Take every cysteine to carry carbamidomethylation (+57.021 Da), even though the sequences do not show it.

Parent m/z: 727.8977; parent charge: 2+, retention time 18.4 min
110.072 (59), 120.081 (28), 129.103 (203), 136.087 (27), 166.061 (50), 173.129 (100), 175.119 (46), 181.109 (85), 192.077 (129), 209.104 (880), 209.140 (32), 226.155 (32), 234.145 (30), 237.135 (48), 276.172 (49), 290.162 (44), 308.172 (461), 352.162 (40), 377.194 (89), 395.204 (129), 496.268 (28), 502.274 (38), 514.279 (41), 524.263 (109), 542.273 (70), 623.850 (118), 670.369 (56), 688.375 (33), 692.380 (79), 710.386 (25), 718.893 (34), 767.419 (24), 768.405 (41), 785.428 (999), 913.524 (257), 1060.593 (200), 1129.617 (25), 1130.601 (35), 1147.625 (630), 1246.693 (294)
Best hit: AHVSFKPSVAQQR
Confidence in the match: 0.99
Lower-ranked matches: none found
Mass error: +1.3 ppm
Residues the ladder does not order: S8-V9, A10-Q12
What each peak is: 785.428 -> y7 | 209.104 -> b2 | 1147.625 -> y10 | 308.172 -> b3 | 1246.693 -> y11 | 913.524 -> y8 | 1060.593 -> y9 | 395.204 -> b4 | 623.850 -> y11(2+) | 524.263 -> b5-H2O | 377.194 -> b4-H2O | 181.109 -> a2 | 692.380 -> y12(2+) | 542.273 -> b5 | 110.072 -> imm(H) | 670.369 -> b6 | 276.172 -> FK internal | 237.135 -> HV internal | 175.119 -> y1 | 290.162 -> b3-H2O | 768.405 -> y7-NH3 | 514.279 -> a5 | 502.274 -> y4 | 1130.601 -> y10-NH3 | 718.893 -> p-H2O(2+) | 688.375 -> y6 | 209.140 -> HV-CO internal | 226.155 -> KP internal | 120.081 -> imm(F) | 1129.617 -> y10-H2O | 767.419 -> b7

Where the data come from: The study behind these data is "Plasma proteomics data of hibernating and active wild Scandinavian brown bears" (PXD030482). The sample is from Ursus arctos arctos. The sample: material: blood plasma (EDTA); extract: 50K MWCO filter permeate. Proteins were proteolysed with trypsin. Peptides were fragmented with HCD and the spectra were recorded on Q Exactive HF.